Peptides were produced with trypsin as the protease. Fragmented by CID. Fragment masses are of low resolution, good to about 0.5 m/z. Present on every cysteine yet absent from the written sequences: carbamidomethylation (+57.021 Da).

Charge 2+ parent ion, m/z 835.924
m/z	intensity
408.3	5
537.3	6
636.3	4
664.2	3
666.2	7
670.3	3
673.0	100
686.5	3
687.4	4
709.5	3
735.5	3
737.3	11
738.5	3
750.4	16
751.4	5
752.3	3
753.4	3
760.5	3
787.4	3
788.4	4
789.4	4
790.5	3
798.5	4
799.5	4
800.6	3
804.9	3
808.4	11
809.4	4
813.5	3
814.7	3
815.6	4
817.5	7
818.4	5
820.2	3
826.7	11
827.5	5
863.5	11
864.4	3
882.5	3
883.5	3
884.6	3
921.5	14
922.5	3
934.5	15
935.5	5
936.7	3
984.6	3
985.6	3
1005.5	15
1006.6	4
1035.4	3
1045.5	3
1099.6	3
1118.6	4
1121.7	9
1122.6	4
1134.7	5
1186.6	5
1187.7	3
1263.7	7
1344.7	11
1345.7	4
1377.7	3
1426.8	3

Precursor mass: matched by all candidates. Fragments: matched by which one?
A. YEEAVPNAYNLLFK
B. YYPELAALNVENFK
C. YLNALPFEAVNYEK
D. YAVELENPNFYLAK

Best fit: B

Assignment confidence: high
Fragment assignments: y3 at 408.3, y4 at 537.3, y5 at 636.3, y6 at 750.4, y7 at 863.5, y8 at 934.5, y9 at 1005.5, y10 at 1118.6, y12 at 1344.7, y12^2+ at 673.0, b5 at 666.2, b6 at 737.3, b7 at 808.4, b8 at 921.5, b9 at 1035.4, b10 at 1134.7, b11 at 1263.7, b12 at 1377.7, parent-H2O^2+ at 826.7, b6 isotope at 738.5, y6 isotope at 751.4, b7 isotope at 809.4, y7 isotope at 864.4, b8 isotope at 922.5, y8 isotope at 935.5, y9 isotope at 1006.6, y12 isotope at 1345.7